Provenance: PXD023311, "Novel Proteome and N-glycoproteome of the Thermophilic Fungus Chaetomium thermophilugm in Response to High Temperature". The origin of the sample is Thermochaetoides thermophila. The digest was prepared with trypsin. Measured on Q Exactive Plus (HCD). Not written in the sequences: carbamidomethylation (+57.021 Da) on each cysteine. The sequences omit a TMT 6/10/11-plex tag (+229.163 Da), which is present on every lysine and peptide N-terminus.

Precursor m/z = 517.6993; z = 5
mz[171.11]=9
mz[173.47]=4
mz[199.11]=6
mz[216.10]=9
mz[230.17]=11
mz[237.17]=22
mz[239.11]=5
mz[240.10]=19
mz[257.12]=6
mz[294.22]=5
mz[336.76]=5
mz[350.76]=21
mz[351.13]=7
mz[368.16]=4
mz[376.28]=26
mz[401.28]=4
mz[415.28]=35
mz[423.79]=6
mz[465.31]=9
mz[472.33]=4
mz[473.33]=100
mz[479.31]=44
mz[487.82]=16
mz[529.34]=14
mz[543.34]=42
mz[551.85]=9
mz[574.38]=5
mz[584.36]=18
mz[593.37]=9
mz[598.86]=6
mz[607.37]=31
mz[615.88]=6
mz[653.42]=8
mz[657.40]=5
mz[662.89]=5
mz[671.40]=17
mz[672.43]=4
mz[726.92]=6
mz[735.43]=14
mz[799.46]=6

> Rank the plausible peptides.
1. KLEQQQQQQTNTPTPK [99%]

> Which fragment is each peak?
171.11 = int(TP-CO) | 199.11 = int(TP) | 216.10 = int(TN) | 230.17 = tag ion | 237.17 = y2^2 | 257.12 = int(QQ) | 294.22 = b1^2 | 350.76 = b2^2 | 376.28 = y1 | 415.28 = b3^2 | 473.33 = y2 | 479.31 = b4^2 | 543.34 = b5^2 | 574.38 = y3 | 598.86 = b6-NH3^2 | 607.37 = b6^2 | 653.42 = y4-H2O | 662.89 = b7-NH3^2 | 671.40 = b7^2 | 726.92 = b8-NH3^2 | 735.43 = b8^2 | 799.46 = b9^2

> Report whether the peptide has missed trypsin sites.
No cut occurred after K1, so the count is 1.

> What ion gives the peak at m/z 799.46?
The m/z 799.46 peak is b9^2, meaning the first 9 residues (KLEQQQQQQ), charge 2+.

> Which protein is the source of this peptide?
Putative transcription elongation factor (CTHT_0060860, G0SF55, Chaetomium thermophilum), residues 92 to 107.

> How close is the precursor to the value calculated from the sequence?
Calculated m/z: 517.6991; error: +0.5 ppm.